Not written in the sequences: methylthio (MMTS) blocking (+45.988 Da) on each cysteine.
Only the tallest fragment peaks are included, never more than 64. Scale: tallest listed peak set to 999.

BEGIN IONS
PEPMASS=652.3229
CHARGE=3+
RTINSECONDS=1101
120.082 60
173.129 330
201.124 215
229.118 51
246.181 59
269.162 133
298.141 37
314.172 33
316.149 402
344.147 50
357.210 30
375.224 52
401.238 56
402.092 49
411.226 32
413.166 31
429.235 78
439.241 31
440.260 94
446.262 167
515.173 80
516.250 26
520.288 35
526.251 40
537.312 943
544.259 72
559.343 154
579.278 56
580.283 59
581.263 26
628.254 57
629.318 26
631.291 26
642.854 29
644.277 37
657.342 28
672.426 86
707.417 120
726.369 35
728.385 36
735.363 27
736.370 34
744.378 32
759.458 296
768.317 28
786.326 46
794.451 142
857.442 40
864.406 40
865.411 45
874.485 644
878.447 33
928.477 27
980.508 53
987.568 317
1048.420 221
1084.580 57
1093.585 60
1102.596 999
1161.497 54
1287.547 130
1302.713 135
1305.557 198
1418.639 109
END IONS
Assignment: DCHLLGTFDLSGIPPAPR
Est. probability: 0.99
Runners-up: none
Mods: only the fixed ones; Molecular formula: C86H135N23O25S2; Precursor error: +1.4 ppm; Bonds covered: 10 of 17; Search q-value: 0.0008; Measured neutral mass: 1953.947 Da
Assignments:
| m/z | ion |
|---|---|
| 120.082 | imm. F |
| 269.162 | y5++ |
| 298.141 | int(DLS-H2O) |
| 316.149 | int(DLS) |
| 402.092 | b3+ |
| 440.260 | y4+ |
| 515.173 | b4+ |
| 520.288 | y5-NH3+ |
| 537.312 | y5+ |
| 628.254 | b5+ |
| 644.277 | b12-H2O++ |
| 707.417 | y7+ |
| 768.317 | b7-H2O+ |
| 786.326 | b7+ |
| 794.451 | y8+ |
| 1048.420 | b9+ |
| 1161.497 | b10+ |
| 1287.547 | b12-H2O+ |
| 1305.557 | b12+ |
| 1418.639 | b13+ |

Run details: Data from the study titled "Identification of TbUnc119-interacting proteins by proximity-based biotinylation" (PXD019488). Sampled organism(s): Trypanosoma brucei. Digest: trypsin. Analysis was carried out on TripleTOF 5600.